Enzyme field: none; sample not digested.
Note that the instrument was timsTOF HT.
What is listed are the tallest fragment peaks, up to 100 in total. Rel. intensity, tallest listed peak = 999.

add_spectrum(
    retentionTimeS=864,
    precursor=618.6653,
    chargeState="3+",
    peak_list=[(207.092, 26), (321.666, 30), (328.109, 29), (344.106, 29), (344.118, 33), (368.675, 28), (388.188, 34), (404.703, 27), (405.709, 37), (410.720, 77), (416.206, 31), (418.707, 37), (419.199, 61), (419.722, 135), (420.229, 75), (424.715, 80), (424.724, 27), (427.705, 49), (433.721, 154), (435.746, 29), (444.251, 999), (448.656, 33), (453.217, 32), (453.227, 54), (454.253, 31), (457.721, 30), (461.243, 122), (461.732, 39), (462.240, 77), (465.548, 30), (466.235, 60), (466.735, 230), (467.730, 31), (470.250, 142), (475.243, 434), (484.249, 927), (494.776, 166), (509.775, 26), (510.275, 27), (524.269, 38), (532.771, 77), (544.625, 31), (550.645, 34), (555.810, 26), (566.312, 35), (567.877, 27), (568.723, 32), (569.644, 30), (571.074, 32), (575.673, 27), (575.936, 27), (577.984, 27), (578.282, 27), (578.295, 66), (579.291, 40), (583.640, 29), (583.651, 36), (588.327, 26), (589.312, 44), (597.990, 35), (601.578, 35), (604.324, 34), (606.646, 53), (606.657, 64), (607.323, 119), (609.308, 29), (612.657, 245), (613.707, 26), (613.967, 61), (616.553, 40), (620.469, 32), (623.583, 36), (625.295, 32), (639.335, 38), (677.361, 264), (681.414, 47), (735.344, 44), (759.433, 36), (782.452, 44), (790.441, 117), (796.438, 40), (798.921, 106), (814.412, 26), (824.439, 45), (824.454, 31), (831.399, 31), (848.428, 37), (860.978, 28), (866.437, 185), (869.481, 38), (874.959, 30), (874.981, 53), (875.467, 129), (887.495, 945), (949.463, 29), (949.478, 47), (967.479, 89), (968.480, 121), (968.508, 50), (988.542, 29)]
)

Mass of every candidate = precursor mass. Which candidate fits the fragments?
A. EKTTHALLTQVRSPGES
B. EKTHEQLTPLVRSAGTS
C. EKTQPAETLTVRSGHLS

B = EKTHEQLTPLVRSAGTS.

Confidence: confident, 99%
Labelled peaks: 424.715 -> b7-H2O++ | 433.721 -> b7++ | 444.251 -> y9++ | 475.243 -> b8-H2O++ | 484.249 -> b8++ | 494.776 -> y10++ | 532.771 -> b9++ | 578.295 -> y6 | 589.312 -> b10++ | 612.657 -> parent-H2O+++ | 625.295 -> b5 | 677.361 -> y7 | 735.344 -> b6-H2O | 790.441 -> y8 | 798.921 -> y15++ | 824.439 -> b15++ | 848.428 -> b7-H2O | 866.437 -> b7 | 869.481 -> y9-H2O | 874.959 -> b16++ | 887.495 -> y9 | 949.478 -> b8-H2O | 967.479 -> b8 | 988.542 -> y10